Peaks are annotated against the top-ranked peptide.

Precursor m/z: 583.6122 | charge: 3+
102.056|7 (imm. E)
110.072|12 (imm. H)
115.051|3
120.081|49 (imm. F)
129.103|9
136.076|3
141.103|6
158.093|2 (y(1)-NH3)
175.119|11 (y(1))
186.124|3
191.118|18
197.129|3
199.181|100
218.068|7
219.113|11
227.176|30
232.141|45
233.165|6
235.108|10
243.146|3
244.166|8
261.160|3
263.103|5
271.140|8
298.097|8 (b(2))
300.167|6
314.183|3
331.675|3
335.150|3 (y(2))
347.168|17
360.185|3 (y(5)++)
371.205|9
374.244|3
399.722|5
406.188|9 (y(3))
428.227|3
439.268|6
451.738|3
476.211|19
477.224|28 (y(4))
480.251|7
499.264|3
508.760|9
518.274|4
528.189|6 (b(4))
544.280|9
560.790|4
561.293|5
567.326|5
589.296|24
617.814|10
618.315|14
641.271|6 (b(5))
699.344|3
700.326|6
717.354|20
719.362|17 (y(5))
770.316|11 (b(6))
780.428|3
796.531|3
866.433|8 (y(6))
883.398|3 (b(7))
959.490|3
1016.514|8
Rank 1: HC(cam)TELELFK(gg)AAC(cam)R
Confidence: 99%
Elemental formula: C73H117N23O23S2
Calculated mass: 1747.8134 Da
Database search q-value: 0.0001
Species: Homo sapiens
Observed mass: 1747.815 Da
Stretches of unproven order: H1-C2, T3-E4

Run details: Biological source: Homo sapiens. The digesting enzyme was trypsin. How were the spectra acquired? On Q Exactive, using HCD.